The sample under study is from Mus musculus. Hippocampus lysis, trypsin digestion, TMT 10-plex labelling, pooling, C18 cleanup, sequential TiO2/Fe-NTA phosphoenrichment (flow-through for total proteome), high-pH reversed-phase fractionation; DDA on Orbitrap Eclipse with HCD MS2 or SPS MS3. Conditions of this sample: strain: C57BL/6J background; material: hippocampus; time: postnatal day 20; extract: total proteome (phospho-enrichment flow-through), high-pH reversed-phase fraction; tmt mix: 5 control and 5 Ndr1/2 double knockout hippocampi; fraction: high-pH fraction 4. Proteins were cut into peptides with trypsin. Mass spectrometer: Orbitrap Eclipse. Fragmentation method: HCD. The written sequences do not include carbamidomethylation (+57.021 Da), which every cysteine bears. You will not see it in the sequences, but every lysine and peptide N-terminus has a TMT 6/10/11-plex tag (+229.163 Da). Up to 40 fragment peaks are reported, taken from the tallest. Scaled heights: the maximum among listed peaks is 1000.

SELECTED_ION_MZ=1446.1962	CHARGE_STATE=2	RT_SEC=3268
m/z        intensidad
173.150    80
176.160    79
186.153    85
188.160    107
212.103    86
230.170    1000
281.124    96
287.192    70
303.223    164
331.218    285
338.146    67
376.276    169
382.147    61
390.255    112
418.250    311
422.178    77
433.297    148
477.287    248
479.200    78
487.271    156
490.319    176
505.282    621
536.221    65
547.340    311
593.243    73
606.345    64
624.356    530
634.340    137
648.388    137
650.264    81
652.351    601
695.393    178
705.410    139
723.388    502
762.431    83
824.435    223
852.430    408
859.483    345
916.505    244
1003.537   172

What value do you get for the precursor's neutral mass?
The neutral mass is 2890.378 Da, from (m/z − 1.00728) × 2.

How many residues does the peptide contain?
32 residues in total.

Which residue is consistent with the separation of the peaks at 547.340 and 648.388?
Taking the difference yields 101.048, in agreement with threonine (T), residue mass 101.048.

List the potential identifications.
TSSFAEPGGGGGGGGGGPGGSASGPGGTGGGK
Probability: 99%

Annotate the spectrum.
ion	m/z
internal PGG	212.103
whole tag	230.170
a1	303.223
b1	331.218
y1	376.276
a2	390.255
b2	418.250
y2	433.297
a3	477.287
b3-H2O	487.271
y3	490.319
b3	505.282
y4	547.340
a4	624.356
b4-H2O	634.340
y5	648.388
b4	652.351
a5	695.393
y6	705.410
b5	723.388
y7	762.431
a6	824.435
b6	852.430
y8	859.483
y9	916.505
y10	1003.537

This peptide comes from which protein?
Glycogen synthase kinase-3 alpha (Gsk3a, Q2NL51), residues 19 to 50.

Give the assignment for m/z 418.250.
m/z 418.250 is due to b2, that is, the first 2 residues (TS), charge 1+.

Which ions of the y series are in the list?
y1, y2, y3, y4, y5, y6, y7, y8, y9 and y10.